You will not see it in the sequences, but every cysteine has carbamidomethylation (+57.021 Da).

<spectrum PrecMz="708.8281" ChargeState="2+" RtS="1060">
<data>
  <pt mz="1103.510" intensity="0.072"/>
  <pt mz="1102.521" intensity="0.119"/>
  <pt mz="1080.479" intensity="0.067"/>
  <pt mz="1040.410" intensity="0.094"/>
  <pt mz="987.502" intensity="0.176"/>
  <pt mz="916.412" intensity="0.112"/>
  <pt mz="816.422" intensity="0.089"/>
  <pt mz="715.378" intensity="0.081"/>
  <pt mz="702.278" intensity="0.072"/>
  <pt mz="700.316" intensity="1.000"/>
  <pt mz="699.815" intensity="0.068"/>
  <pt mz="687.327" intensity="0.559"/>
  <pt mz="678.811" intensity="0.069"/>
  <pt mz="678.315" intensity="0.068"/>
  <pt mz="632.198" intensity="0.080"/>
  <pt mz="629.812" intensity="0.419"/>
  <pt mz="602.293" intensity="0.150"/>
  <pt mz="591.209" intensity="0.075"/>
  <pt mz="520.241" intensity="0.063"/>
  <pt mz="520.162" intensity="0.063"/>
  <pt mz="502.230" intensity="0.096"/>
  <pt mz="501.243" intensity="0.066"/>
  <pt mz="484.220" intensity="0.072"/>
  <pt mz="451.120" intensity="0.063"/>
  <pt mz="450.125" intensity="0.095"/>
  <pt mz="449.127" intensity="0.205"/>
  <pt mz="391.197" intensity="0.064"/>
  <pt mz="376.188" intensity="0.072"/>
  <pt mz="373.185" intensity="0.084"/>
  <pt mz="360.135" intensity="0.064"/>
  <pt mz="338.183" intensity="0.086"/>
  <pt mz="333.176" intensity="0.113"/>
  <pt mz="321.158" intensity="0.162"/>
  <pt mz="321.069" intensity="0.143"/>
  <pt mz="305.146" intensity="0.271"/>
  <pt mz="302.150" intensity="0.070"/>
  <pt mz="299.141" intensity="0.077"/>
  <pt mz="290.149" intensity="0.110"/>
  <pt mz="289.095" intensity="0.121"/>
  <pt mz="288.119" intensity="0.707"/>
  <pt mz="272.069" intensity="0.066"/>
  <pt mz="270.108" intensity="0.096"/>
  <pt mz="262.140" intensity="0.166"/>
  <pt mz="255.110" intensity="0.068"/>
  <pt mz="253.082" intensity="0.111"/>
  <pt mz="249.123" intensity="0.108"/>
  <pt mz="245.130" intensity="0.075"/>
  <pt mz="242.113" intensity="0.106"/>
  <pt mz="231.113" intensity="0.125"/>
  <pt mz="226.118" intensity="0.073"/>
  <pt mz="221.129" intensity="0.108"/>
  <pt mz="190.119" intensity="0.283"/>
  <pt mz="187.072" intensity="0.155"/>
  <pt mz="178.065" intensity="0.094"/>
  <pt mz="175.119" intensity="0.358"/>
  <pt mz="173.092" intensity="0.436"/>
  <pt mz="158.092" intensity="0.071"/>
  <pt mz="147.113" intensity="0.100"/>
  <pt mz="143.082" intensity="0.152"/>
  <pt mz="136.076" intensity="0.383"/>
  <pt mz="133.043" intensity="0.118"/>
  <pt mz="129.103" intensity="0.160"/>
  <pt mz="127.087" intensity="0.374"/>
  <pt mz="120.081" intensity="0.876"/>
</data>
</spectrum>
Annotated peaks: 175.119: y1, 338.183: y2, 501.243: y3, 602.293: y4, 715.378: y5, 816.422: y6, 1102.521: y9, 629.812: y10(2+), 702.278: b6, 916.412: b8, 158.092: y1-NH3, 321.158: y2-NH3, 484.220: y3-NH3, 700.316: p-NH3(2+), 136.076: immonium Y
Assignment: (carb)-DRDGNTLTYYR - moderate, 80% or something unlisted - very low, 20%
Precursor neutral mass: 1415.642 Da

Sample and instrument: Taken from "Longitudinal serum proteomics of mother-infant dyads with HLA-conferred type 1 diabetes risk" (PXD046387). Sampled organism(s): Homo sapiens. Experimental condition: material: serum; clinical group: HLA-conferred type 1 diabetes risk; time: time of delivery. Protease used: trypsin. Precursors were fragmented using HCD; instrument: Q Exactive HF.